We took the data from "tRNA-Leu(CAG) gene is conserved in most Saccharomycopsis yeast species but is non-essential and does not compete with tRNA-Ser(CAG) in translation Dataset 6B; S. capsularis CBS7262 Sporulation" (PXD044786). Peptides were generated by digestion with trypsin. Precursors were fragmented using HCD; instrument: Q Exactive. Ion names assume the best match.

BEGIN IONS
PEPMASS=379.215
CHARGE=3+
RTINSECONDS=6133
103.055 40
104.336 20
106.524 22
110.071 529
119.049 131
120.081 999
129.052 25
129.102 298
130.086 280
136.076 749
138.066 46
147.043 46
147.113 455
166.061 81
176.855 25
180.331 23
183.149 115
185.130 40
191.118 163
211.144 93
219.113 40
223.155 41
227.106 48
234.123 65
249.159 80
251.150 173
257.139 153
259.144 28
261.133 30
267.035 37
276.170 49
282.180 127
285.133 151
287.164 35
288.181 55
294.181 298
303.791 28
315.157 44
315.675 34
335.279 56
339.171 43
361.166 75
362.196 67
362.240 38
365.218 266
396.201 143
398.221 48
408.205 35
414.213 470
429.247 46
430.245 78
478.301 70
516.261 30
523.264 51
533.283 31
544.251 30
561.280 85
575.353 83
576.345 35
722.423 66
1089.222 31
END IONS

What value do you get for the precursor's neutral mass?
1134.623 Da; that is (m/z − 1.00728) times 3.

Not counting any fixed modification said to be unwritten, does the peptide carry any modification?
No, none.

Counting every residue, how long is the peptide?
Residue count: 9.

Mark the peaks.
ion	m/z
immonium F	120.081
immonium Y	136.076
immonium H	110.071
b3	414.213
y1	147.113
y1-H2O	129.102
y2	294.181
y1-NH3	130.086
y3	365.218
IH internal	251.150
AF-CO internal	191.118
HF-CO internal	257.139
HF internal	285.133
b3-H2O	396.201
PIA internal	282.180
PI-CO internal	183.149
PI internal	211.144
b4	561.280
y5	575.353
a2	249.159
y7++	430.245
y4	478.301
y6	722.423
y5++	288.181
y2-H2O	276.170
IHF internal	398.221
FPIA internal	429.247
IH-CO internal	223.155
IA internal	185.130
AF internal	219.113
y7+++	287.164
a4	533.283
b2-H2O	259.144

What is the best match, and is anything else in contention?
YIHFPIAFK
ID confidence: 0.99